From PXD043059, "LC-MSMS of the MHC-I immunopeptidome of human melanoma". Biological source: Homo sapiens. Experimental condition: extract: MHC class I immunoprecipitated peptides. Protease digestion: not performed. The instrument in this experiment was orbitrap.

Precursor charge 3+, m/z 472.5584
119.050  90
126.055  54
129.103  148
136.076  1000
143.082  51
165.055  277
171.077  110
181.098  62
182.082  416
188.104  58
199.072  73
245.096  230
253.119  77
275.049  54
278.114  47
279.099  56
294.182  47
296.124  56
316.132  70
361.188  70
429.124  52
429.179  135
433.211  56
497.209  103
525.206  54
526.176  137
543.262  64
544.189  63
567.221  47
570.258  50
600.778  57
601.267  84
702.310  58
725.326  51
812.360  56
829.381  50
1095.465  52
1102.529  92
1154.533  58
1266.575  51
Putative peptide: NTDRNIDKYNY [99%]
Monoisotopic mass: 1414.6477 Da | Error: +4.0 ppm | Taxon: Homo sapiens
Fragment matches:
y1	182.08
y2	296.12
y5	702.31
y8 2+	543.26
y9 2+	600.78
b5	601.27
b7	829.38
y2-H2O	278.11
y2-NH3	279.10
y4-NH3	570.26
b2-NH3	199.07
b7-NH3	812.36
b9-H2O	1102.53
a2	188.10
imm(Y)	136.08